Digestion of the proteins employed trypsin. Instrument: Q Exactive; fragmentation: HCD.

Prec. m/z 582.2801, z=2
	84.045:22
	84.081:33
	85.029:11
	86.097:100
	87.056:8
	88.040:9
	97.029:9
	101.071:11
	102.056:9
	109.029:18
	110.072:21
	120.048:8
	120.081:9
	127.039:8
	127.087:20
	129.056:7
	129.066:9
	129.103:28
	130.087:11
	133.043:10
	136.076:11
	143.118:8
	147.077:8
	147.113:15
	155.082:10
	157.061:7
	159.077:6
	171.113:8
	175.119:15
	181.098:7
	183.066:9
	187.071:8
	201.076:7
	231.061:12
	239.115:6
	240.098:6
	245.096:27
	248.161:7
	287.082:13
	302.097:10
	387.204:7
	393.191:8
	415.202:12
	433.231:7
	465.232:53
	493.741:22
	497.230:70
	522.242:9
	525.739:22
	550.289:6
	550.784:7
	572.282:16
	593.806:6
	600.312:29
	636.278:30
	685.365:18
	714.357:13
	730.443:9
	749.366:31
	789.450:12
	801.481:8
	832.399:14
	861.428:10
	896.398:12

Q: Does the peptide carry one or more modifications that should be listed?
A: Yes, the peptide bears oxidation on M4 and oxidation on M8.

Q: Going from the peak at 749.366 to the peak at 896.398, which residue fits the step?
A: Peak-to-peak difference 147.032; matches methionine (M) with oxidation, residue mass 147.035.

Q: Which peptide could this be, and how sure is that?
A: IGPM[+15.9949]LNEM[+15.9949]AR
Reliability: 0.99
Close rivals: nothing close

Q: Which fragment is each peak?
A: y1 (175.12), y3 (393.19), y5 (636.28), y6 (749.37), y7 (896.40), y8²⁺ (497.23), y9²⁺ (525.74), b2 (171.11), b4 (415.20), y5-CH4SO (572.28), y6-CH4SO (685.37), y7-CH4SO (832.40), y8-CH4SO²⁺ (465.23), y9-CH4SO²⁺ (493.74), a2 (143.12), a4 (387.20), imm(E-H2O) (84.05), imm(L/I) (86.10), imm(N) (87.06), imm(E) (102.06)

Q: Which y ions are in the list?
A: y1, y3, y5, y6, y7, y8 and y9.

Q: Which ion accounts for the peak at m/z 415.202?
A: The ion b4 accounts for m/z 415.202: the first 4 residues (IGPM), charge 1+.

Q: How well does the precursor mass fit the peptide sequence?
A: The expected m/z is 582.2810, making the error -1.6 ppm.